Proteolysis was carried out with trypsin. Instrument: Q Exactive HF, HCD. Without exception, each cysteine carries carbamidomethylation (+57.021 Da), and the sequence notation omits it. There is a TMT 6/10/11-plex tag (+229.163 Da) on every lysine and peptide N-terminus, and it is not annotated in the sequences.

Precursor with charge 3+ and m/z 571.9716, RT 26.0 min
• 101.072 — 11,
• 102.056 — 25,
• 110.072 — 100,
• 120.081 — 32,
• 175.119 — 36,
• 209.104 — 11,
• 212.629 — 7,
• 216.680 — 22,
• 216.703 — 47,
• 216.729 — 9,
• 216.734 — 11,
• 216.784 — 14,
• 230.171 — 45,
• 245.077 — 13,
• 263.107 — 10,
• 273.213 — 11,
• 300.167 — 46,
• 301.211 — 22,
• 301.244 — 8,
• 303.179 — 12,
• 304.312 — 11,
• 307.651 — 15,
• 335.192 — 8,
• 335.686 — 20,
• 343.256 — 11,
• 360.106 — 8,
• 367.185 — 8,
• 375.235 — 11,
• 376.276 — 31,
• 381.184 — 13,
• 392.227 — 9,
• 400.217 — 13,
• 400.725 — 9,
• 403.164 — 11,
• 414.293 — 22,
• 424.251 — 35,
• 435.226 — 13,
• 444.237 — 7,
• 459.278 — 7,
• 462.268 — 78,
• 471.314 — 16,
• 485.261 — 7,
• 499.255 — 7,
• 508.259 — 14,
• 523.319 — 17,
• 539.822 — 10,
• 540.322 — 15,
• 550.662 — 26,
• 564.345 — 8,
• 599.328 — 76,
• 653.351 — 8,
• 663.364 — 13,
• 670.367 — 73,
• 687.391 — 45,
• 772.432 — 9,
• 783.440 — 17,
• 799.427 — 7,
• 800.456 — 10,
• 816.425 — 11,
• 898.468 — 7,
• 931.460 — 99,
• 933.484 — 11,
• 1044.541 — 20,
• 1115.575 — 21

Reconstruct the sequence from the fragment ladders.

With m/z 571.9716 and charge 3+, the precursor has a neutral mass of 1712.893 Da.

y ions, from the C-terminus, starting at water plus a proton (19.018):
y1 175.119: +156.101 = R
y3 375.235: +200.116 = a gap consistent with L/I + S, or T + V
y4 462.268: +87.033 = S
y5 599.328: +137.060 = H
y6 670.367: +71.039 = A
y7 783.440: +113.073 = L/I
y8 898.468: +115.028 = D
Last y ion to MH+: 815.43 = residues not identified by this step

b series, reading in from the N-terminus, initial value a proton (1.007):
b1 301.211: +300.204 = A with the terminal +229.16
b2 414.293: +113.082 = L/I
b3 471.314: +57.021 = G
b5 687.391: +216.077 = a gap consistent with D + T, or E + S
b6 816.425: +129.034 = E
b7 931.460: +115.035 = D
b8 1044.541: +113.081 = L/I
b9 1115.575: +71.034 = A

Partial sequence: ALG{216.077}EDLAHS{200.116}R. L = Leu or Ile.

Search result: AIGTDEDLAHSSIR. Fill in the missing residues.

TD weighs 216.075, for the gap of 216.077.
SI weighs 200.116, for the gap of 200.116.
The peptide's calculated mass is 1712.890 Da.

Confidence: 99%
Labelled peaks: {"102.056": "Imm-E", "110.072": "Imm-H", "175.119": "y1", "209.104": "internal AH", "230.171": "whole tag", "245.077": "internal DE", "273.213": "a1", "300.167": "y5++", "301.211": "b1", "335.686": "y6++", "360.106": "internal DED", "375.235": "y3", "392.227": "y7++", "414.293": "b2", "462.268": "y4", "471.314": "b3", "599.328": "y5", "670.367": "y6", "687.391": "b5", "783.440": "y7", "816.425": "b6", "898.468": "y8", "931.460": "b7", "1044.541": "b8", "1115.575": "b9"}